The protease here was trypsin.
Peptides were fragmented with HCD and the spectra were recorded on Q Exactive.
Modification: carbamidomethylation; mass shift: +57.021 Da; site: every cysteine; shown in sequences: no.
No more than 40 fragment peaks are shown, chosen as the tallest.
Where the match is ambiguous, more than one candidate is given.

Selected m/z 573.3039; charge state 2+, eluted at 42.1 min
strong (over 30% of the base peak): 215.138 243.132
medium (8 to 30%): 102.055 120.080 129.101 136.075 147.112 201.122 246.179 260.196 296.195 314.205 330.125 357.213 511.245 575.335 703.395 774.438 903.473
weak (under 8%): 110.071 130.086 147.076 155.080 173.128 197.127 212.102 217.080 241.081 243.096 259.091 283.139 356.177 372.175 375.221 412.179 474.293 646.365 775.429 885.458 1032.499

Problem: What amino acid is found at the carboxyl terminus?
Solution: K = lysine.

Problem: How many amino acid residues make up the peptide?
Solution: The peptide is 11 residues long.

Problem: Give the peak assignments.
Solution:
- y1, 147.112
- y2, 246.179
- y3, 375.221
- y4, 474.293
- y5, 575.335
- y7, 703.395
- y8, 774.438
- y9, 903.473
- b2, 243.132
- b3, 372.175
- y1-H2O, 129.101
- y1-NH3, 130.086
- y3-H2O, 357.213
- y9-H2O, 885.458
- a2, 215.138
- internal TV-CO, 173.128
- internal TV, 201.122
- internal EE-H2O, 241.081
- internal EE, 259.091
- internal EEA, 330.125
- immonium E, 102.055

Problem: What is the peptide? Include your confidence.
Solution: LEEAGATVEVK
Estimated confidence: 0.99

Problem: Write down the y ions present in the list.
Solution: y1, y2, y3, y4, y5, y7, y8 and y9.

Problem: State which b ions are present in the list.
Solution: b2 and b3.

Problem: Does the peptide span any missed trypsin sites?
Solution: No, none.

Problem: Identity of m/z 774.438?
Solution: At m/z 774.438: y8, corresponding to the last 8 residues (AGATVEVK), charge 1+.